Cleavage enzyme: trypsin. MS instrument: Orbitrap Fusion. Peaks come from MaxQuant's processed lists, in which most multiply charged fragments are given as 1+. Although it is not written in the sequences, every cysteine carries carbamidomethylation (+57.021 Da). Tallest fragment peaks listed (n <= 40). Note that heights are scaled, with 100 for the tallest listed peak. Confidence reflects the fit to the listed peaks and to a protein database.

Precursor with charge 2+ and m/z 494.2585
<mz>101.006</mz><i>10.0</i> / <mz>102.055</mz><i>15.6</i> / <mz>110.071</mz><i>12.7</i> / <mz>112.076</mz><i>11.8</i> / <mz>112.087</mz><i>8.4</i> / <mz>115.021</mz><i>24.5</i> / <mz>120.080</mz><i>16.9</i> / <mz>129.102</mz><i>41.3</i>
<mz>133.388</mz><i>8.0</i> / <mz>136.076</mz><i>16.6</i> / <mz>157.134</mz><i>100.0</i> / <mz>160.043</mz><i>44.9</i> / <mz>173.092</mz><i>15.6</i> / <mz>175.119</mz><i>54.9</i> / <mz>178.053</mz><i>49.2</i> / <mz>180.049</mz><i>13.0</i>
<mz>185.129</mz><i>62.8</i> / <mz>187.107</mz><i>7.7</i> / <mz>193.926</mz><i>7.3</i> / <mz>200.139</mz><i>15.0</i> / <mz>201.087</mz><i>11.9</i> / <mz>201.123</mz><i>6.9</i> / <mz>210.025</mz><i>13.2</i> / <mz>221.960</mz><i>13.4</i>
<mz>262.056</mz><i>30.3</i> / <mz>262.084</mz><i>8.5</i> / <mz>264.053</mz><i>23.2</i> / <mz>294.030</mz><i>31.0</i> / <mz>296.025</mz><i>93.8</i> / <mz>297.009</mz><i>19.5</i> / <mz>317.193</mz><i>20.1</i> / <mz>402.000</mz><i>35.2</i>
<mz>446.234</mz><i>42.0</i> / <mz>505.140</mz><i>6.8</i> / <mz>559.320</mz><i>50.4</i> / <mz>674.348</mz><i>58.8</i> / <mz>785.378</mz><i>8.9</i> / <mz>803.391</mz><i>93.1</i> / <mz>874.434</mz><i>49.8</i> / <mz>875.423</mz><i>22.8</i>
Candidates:
1. LAEDLEAAR	0.99
PTMs: none | Chemical formula: C41H70N12O16 | Explained intensity: 50% | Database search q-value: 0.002 | Residues whose order the peaks leave open: none
Ion assignments:
<mz>101.006</mz><i>10.0</i> unassigned / <mz>102.055</mz><i>15.6</i> immonium E / <mz>110.071</mz><i>12.7</i> unassigned / <mz>112.076</mz><i>11.8</i> unassigned / <mz>112.087</mz><i>8.4</i> immonium R-NH3 / <mz>115.021</mz><i>24.5</i> unassigned / <mz>120.080</mz><i>16.9</i> unassigned / <mz>129.102</mz><i>41.3</i> unassigned
<mz>133.388</mz><i>8.0</i> unassigned / <mz>136.076</mz><i>16.6</i> unassigned / <mz>157.134</mz><i>100.0</i> a2 / <mz>160.043</mz><i>44.9</i> unassigned / <mz>173.092</mz><i>15.6</i> int AE-CO / <mz>175.119</mz><i>54.9</i> y1 / <mz>178.053</mz><i>49.2</i> unassigned / <mz>180.049</mz><i>13.0</i> unassigned
<mz>185.129</mz><i>62.8</i> b2 / <mz>187.107</mz><i>7.7</i> unassigned / <mz>193.926</mz><i>7.3</i> unassigned / <mz>200.139</mz><i>15.0</i> unassigned / <mz>201.087</mz><i>11.9</i> int AE / <mz>201.123</mz><i>6.9</i> unassigned / <mz>210.025</mz><i>13.2</i> unassigned / <mz>221.960</mz><i>13.4</i> unassigned
<mz>262.056</mz><i>30.3</i> unassigned / <mz>262.084</mz><i>8.5</i> unassigned / <mz>264.053</mz><i>23.2</i> unassigned / <mz>294.030</mz><i>31.0</i> unassigned / <mz>296.025</mz><i>93.8</i> unassigned / <mz>297.009</mz><i>19.5</i> unassigned / <mz>317.193</mz><i>20.1</i> y3 / <mz>402.000</mz><i>35.2</i> unassigned
<mz>446.234</mz><i>42.0</i> y4 / <mz>505.140</mz><i>6.8</i> unassigned / <mz>559.320</mz><i>50.4</i> y5 / <mz>674.348</mz><i>58.8</i> y6 / <mz>785.378</mz><i>8.9</i> y7-H2O / <mz>803.391</mz><i>93.1</i> y7 / <mz>874.434</mz><i>49.8</i> y8 / <mz>875.423</mz><i>22.8</i> unassigned